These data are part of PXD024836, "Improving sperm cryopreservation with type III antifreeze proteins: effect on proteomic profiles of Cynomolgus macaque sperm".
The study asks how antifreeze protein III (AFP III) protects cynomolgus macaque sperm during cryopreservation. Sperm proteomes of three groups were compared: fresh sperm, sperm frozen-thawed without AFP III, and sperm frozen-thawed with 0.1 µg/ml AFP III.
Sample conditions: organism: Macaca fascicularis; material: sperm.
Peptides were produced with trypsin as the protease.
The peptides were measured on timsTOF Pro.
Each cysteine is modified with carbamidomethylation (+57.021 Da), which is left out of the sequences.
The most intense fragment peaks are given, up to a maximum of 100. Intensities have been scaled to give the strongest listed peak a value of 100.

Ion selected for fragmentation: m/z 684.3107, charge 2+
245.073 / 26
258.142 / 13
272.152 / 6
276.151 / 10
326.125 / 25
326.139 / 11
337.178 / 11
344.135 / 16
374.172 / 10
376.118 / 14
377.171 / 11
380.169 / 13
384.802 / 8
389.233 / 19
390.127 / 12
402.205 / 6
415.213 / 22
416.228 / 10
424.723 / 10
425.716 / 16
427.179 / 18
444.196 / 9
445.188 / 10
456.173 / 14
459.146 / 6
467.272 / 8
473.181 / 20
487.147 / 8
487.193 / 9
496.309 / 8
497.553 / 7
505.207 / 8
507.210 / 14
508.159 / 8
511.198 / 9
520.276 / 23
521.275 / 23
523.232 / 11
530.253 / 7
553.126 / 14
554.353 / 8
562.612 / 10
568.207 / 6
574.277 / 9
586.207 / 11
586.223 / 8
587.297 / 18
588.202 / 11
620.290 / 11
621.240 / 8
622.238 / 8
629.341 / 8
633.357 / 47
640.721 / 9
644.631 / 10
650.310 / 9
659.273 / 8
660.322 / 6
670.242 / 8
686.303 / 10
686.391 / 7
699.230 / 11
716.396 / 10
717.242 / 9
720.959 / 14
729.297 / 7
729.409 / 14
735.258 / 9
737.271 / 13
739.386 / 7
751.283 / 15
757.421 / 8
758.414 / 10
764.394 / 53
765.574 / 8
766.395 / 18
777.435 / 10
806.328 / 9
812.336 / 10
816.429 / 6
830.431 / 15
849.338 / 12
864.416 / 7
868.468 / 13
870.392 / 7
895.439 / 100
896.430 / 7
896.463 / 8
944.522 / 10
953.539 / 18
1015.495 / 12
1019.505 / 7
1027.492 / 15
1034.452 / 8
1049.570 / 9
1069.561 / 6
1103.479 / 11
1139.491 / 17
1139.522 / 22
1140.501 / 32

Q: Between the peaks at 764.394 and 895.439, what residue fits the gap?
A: Between the peaks lies a gap of 131.045, matching methionine (M), for which the residue mass is 131.040.

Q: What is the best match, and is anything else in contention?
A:
1. EVDEMMIMIEK - confident, 99%

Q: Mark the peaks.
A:
  895.439 y7
  764.394 y6
  633.357 y5
  326.125 b3-H2O
  520.276 y4
  473.181 b4
  389.233 y3
  1139.491 y9
  344.135 b3
  258.142 y2-H2O
  586.207 b5-H2O
  276.151 y2
  374.172 int(MIE)
  445.188 a4
  717.242 b6-H2O
  735.258 b6
  505.207 int(EMMI)

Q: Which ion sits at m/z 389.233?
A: The peak at m/z 389.233 comes from y3, that is, the last 3 residues (IEK), charge 1+.